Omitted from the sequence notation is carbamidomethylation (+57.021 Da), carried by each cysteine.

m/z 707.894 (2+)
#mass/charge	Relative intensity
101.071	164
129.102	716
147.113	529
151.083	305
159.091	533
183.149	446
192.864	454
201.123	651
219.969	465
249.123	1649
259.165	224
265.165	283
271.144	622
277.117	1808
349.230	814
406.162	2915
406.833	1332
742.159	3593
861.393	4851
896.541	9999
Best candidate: FEELPLSPELLK
Confidence in the match: 90%
Mods: none; Chemical formula: C67H107N13O20; Calculated monoisotopic mass: 1413.7755 Da; Intensity explained: 56%; Cleavages seen: 4 of 11; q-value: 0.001; Protein match: RNA helicase (CHLRE_06g306850v5, A0A2K3DRJ8); Location: 107-118; Organism: Chlamydomonas reinhardtii; Order taken from the database: F1-E2, P5-L11
Peaks accounted for: 147.11 is y1 | 896.54 is y8 | 277.12 is b2 | 406.16 is b3 | 129.10 is y1-H2O | 249.12 is a2 | 201.12 is int(LS)

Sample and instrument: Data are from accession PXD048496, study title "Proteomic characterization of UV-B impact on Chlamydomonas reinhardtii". The biological source of the sample is Chlamydomonas reinhardtii. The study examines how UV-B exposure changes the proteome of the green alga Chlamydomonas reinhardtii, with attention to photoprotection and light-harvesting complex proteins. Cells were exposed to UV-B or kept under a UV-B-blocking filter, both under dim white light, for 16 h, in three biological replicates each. Recorded for this sample: material: cells, membrane-enriched pellet; treatment: UV-B; time: 16 h; medium: High Salt Medium. Proteins were cut into peptides with trypsin. Instrument used: Q Exactive HF.